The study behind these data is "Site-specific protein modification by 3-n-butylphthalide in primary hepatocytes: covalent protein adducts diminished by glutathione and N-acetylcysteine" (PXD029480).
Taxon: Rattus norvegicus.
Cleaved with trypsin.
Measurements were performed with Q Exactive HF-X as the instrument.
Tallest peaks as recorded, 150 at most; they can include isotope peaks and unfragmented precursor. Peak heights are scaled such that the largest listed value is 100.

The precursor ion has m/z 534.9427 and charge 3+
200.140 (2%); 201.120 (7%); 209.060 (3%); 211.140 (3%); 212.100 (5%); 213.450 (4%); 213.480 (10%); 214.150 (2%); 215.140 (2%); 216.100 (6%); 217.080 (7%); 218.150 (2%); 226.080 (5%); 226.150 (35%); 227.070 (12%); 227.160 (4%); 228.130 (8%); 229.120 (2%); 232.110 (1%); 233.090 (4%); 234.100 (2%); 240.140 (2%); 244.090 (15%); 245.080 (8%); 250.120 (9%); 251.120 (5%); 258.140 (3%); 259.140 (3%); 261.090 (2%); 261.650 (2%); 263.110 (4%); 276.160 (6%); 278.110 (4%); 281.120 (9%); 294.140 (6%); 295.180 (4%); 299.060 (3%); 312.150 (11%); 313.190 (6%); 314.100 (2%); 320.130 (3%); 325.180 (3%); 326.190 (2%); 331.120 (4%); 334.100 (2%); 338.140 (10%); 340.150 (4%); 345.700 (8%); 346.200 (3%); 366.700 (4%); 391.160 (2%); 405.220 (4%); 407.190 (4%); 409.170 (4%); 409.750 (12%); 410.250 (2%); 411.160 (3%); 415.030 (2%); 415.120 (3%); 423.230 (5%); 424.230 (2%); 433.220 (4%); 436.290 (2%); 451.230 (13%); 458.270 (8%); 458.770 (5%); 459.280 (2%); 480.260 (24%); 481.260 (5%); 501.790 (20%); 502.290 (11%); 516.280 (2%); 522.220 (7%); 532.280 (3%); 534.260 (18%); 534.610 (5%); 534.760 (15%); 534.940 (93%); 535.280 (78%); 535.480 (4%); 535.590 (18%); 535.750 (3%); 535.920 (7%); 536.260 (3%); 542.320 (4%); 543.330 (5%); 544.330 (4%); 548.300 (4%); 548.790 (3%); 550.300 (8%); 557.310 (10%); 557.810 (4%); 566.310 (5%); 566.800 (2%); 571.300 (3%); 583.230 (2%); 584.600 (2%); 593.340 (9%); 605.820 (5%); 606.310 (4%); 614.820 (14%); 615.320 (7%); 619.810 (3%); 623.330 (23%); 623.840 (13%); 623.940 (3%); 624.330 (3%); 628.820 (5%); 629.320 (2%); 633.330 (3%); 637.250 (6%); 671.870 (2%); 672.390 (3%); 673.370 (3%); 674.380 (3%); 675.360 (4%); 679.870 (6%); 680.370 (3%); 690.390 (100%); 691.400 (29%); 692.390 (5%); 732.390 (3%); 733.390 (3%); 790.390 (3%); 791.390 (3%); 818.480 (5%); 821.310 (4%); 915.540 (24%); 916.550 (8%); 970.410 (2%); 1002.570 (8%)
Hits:
1. EDINESPKPLGFTR | near certain, 99%
PTMs: none
Formula: C70H111N19O24
Theoretical neutral mass: 1601.8049 Da
Explained intensity: 47%
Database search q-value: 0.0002
Source protein: Cytochrome P450 2A1 (Cyp2a1, P11711)
Protein positions: 467-480
Precursor neutral mass: 1601.806 Da
Residues the ladder does not order: E1-D2, F12-R14
Fragment matches:
* 217.080 = a2
* 226.080 = NE-H2O internal
* 227.070 = b2-H2O
* 229.120 = DI internal
* 244.090 = NE internal
* 245.080 = b2
* 259.140 = y2-NH3
* 340.150 = b3-H2O
* 345.700 = y6++
* 346.200 = y6++ isotope
* 405.220 = y3-H2O
* 409.750 = y7++
* 410.250 = y7++ isotope
* 423.230 = y3
* 424.230 = y3 isotope
* 436.290 = PKPL internal
* 458.270 = y8++
* 458.770 = y8++ isotope
* 480.260 = y4
* 481.260 = y4 isotope
* 501.790 = y9++
* 502.290 = y9++ isotope
* 516.280 = PLGFT internal
* 534.940 = parent+++
* 557.310 = y10-H2O++
* 557.810 = y10-H2O++ isotope
* 566.310 = y10++
* 583.230 = b5-H2O
* 593.340 = y5
* 614.820 = y11-NH3++
* 615.320 = y11-NH3++ isotope
* 623.330 = y11++
* 672.390 = y6-H2O
* 673.370 = y6-NH3
* 679.870 = y12++
* 680.370 = y12++ isotope
* 690.390 = y6
* 818.480 = y7
* 915.540 = y8
* 916.550 = y8 isotope
* 1002.570 = y9